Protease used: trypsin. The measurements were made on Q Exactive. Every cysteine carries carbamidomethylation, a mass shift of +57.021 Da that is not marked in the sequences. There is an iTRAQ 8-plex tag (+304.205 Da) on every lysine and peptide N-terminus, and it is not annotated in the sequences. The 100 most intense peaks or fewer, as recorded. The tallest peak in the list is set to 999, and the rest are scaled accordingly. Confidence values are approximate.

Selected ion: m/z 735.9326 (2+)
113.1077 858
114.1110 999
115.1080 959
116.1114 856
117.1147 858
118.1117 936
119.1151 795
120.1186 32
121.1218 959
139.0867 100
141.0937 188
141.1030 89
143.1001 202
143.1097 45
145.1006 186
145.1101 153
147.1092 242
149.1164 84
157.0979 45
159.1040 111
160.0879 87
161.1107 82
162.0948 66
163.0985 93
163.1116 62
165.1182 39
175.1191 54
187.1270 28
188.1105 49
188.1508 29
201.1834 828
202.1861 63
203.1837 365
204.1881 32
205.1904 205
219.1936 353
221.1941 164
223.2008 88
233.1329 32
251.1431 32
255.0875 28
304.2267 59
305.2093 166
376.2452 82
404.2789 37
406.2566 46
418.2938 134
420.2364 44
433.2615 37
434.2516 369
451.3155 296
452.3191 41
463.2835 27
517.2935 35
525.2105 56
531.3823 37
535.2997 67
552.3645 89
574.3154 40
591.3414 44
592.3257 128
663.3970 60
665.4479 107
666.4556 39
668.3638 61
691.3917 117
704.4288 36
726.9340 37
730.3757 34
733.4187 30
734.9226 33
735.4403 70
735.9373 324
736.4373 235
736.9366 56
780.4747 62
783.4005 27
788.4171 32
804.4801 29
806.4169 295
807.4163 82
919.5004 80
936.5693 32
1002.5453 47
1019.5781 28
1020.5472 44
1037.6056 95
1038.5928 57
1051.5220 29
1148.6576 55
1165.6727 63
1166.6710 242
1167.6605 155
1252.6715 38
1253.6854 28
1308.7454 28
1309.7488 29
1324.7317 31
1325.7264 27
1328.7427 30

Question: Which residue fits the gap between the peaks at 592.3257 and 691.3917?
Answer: The gap comes to 99.0660. The residue that fits is valine (V), residue mass 99.0684.

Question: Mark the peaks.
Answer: {"113.1077": "reporter", "114.1110": "reporter", "115.1080": "reporter", "116.1114": "reporter", "117.1147": "reporter", "118.1117": "reporter", "119.1151": "reporter", "120.1186": "reporter", "121.1218": "reporter", "305.2093": "tag ion", "406.2566": "a1", "434.2516": "b1", "451.3155": "y1", "452.3191": "y1 iso1", "517.2935": "b2-H2O", "535.2997": "b2", "552.3645": "y2", "574.3154": "b3-H2O", "592.3257": "b3", "663.3970": "a4", "665.4479": "y3", "666.4556": "y3 iso1", "691.3917": "b4", "726.9340": "parent-H2O^2", "735.9373": "parent^2", "736.4373": "parent^2 iso1", "736.9366": "parent^2 iso2", "780.4747": "y4", "788.4171": "b5-H2O", "806.4169": "b5", "807.4163": "b5 iso1", "919.5004": "b6", "936.5693": "y6", "1002.5453": "b7-H2O", "1020.5472": "b7", "1037.6056": "y7"}

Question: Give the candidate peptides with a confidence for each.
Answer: ETGVDLTK, almost certain, 99%

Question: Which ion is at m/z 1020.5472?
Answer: The peak at m/z 1020.5472 is assigned to b7, which represents the first 7 residues (ETGVDLT), charge 1+.

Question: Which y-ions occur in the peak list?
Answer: y1, y2, y3, y4, y6 and y7.